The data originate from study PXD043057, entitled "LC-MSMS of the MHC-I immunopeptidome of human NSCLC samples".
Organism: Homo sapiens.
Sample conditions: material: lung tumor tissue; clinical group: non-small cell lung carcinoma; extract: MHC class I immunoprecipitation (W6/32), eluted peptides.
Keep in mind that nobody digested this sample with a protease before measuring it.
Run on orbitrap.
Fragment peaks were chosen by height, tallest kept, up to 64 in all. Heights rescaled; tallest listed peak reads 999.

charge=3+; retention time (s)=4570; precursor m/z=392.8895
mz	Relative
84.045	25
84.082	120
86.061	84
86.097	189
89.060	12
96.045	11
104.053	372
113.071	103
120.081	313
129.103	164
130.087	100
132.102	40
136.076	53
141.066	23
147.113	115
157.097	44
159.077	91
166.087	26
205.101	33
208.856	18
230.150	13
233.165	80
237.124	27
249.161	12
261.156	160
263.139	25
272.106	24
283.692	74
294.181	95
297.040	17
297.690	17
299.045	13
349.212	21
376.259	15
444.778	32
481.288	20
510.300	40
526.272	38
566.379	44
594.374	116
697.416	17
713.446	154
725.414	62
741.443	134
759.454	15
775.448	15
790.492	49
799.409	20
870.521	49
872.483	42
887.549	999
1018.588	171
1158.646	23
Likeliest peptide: GTMPLRNIFK 99%
Formula: C53H89N15O13S
Precursor mass error: -1.6 ppm
Intensity explained: 72%
Bond coverage: 6 of 9
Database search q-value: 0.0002
Protein: Very-long-chain enoyl-CoA reductase (TECR, Q9NZ01)
Position in protein: 154-163
Neutral mass: 1175.647 Da
Residues whose order the peaks leave open: G1-T2, L5-R6, N7-I8
Peak annotations:
- 147.113: y1
- 294.181: y2
- 261.156: y4^2+
- 790.492: y6
- 887.549: y7
- 1018.588: y8
- 159.077: b2
- 129.103: y1-18
- 130.087: y1-17
- 870.521: y7-17
- 141.066: b2-18
- 272.106: b3-18
- 481.288: int. PLRN
- 594.374: int. PLRNI
- 741.443: int. PLRNIF
- 84.082: Imm-K-17
- 86.097: Imm-L/I
- 104.053: Imm-M
- 120.081: Imm-F